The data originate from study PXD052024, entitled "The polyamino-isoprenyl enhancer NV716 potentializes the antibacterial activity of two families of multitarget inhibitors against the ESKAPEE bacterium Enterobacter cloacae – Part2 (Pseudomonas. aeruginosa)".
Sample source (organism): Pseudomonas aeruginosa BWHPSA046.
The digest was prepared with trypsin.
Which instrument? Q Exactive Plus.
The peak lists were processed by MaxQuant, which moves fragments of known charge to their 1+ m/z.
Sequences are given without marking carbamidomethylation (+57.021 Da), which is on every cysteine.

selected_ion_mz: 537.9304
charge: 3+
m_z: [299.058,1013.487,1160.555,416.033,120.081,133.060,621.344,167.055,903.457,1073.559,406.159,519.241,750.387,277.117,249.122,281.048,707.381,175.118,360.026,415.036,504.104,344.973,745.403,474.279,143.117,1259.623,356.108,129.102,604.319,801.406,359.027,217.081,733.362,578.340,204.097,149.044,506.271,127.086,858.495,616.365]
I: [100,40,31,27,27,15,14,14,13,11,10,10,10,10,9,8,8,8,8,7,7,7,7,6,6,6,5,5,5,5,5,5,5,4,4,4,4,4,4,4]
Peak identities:
- y1 +R, 175.118
- y3 +QK(+43.01), 474.279
- y4 +F, 621.344
- y5 +E, 750.387
- b2 +FE, 277.117
- b3 +E, 406.159
- b4 +L, 519.241
- y4-NH3, 604.319
- y5-NH3, 733.362
- a2, 249.122
- F immonium, 120.081
Possible peptides:
  FEELQSQEFQK(+43.01)R (prob. 90%)
Mods: carbamylation on K11; Formula: C70H106N20O24; Theoretical neutral mass: 1610.7689 Da; Mass error: +0.3 ppm; Matched intensity: 24%; Bond coverage: 7 of 11; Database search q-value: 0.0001; Source protein: Energy-dependent translational throttle protein EttA (ettA, A0A069PXD9); Position in protein: 294-305; Taxon: Pseudomonas aeruginosa; Observed mass: 1610.769 Da